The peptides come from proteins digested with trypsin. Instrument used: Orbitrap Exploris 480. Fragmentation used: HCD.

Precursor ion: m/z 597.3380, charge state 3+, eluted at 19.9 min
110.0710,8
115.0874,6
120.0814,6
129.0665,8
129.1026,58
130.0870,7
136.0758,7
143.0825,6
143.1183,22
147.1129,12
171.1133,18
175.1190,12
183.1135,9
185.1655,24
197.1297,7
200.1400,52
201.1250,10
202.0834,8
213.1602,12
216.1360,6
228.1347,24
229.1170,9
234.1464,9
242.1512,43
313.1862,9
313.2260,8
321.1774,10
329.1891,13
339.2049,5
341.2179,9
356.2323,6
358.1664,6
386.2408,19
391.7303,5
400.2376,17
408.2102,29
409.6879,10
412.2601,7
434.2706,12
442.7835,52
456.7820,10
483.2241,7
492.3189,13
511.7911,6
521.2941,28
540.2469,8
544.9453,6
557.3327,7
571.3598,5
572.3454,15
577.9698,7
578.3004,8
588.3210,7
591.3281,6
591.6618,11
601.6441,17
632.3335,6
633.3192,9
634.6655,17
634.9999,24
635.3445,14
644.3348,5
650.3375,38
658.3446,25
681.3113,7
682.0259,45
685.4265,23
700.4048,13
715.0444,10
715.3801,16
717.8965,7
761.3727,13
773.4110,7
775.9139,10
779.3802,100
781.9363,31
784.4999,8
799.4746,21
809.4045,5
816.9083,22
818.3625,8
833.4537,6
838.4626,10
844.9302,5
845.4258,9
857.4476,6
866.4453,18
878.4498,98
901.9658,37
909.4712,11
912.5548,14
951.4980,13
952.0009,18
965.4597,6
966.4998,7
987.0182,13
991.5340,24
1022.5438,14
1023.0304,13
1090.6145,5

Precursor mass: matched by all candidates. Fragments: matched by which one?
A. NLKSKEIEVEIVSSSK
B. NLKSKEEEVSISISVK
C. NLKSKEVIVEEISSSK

Candidate C. Ion types: b and y; matched: 13 for A, 9 for B and 20 for C.

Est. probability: 0.99
Peak labels: 147.1129: y1, 234.1464: y2, 321.1774: y3, 408.2102: y4, 521.2941: y5, 650.3375: y6, 779.3802: y7, 878.4498: y8, 991.5340: y9, 1090.6145: y10, 717.8965: y13²⁺, 781.9363: y14²⁺, 228.1347: b2, 356.2323: b3, 571.3598: b5, 700.4048: b6, 799.4746: b7, 400.2376: b7²⁺, 912.5548: b8, 456.7820: b8²⁺, 129.1026: y1-H2O, 130.0870: y1-NH3, 216.1360: y2-H2O, 632.3335: y6-H2O, 633.3192: y6-NH3, 761.3727: y7-H2O, 339.2049: b3-NH3, 391.7303: b7-NH3²⁺, 200.1400: a2, 591.3281: parent-H2O³⁺, 591.6618: parent-NH3³⁺, 183.1135: internal IS-H2O, 185.1655: internal VI-CO, 201.1250: internal IS, 213.1602: internal VI, 229.1170: internal EV